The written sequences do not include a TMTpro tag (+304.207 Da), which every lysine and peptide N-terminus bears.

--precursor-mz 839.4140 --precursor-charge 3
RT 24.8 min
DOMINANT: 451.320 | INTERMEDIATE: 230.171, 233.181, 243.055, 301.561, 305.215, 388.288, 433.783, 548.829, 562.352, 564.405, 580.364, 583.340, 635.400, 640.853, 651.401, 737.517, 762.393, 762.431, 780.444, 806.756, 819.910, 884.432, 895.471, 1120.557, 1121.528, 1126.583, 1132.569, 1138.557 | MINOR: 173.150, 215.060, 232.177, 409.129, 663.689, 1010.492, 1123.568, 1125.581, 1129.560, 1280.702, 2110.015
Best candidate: KETES[Phospho]DQDDEAEK (98%)
Elemental formula: C83[13C]21H170N19[15N]6O43P
Mass error: +2.1 ppm
Share of listed intensity explained: 65%
Bonds covered: 10 of 12
Protein match: Ankyrin 3, epithelial (Ank3, A0A087WNU5)
Protein positions: 160-172
Residues the ladder does not order: T3-E4, S5-D6
Identified fragments:
- cleaved tag, 305.22
- b(2)^2+, 433.78
- y(1), 451.32
- b(4)^2+, 548.83
- y(2)-H2O, 562.35
- y(2), 580.36
- b(5)-H3PO4^2+, 583.34
- b(6)-H3PO4^2+, 640.85
- y(3), 651.40
- b(1), 737.52
- b(8)-H3PO4^2+, 762.39
- y(4)-H2O, 762.43
- y(4), 780.44
- p-H3PO4^3+, 806.76
- b(9)-H3PO4^2+, 819.91
- b(10)-H3PO4^2+, 884.43
- y(5), 895.47
- y(6), 1010.49
- y(7)-NH3, 1121.53
- y(7), 1138.56
- b(6)-H3PO4, 1280.70

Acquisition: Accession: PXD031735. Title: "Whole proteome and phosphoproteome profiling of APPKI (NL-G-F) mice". The sample analysed here came from Mus musculus. Conditions of this sample: material: brain. Cleavage enzyme: trypsin. MS instrument: Q Exactive HF | fragmentation: HCD.